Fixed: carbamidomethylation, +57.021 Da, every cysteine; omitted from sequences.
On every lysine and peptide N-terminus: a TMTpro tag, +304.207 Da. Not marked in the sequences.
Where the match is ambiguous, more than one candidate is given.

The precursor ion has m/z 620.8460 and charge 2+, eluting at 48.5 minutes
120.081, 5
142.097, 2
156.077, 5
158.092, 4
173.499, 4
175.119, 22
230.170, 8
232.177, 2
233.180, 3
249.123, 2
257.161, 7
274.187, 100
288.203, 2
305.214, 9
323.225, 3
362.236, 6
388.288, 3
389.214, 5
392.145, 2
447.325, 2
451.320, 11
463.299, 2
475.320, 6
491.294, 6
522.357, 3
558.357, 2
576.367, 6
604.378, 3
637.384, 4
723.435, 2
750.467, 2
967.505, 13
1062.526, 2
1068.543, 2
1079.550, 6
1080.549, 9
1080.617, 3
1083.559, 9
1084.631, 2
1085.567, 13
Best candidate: GITFEDVR
Estimated confidence: high, 99%
PTMs: only the fixed ones
Theoretical neutral mass: 1239.6784 Da
Precursor error: -0.8 ppm
Matched intensity: 64%
Bonds covered: 7 of 7
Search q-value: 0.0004
Source protein: Medium-chain specific acyl-CoA dehydrogenase, mitochondrial (Acadm, P08503)
Position in protein: 249-256
Organism: Rattus norvegicus
Neutral mass: 1239.677 Da
Order taken from the database: none
Interpreted peaks: y(1) = 175.119; y(2) = 274.187; y(3) = 389.214; b(1) = 362.236; b(2) = 475.320; b(3) = 576.367; b(4) = 723.435; b(6) = 967.505; y(1)-NH3 = 158.092; y(2)-NH3 = 257.161; b(3)-H2O = 558.357; a(2) = 447.325; int(TF) = 249.123; int(FED) = 392.145; Imm-F = 120.081; cleaved tag = 305.214

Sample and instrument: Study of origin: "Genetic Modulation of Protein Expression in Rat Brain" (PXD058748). The material is from Rattus norvegicus. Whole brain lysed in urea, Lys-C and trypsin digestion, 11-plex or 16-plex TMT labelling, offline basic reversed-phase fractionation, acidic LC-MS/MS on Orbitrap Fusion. The sample: material: whole brain. Proteolysis was carried out with trypsin. Data were collected with HCD fragmentation on Orbitrap Fusion.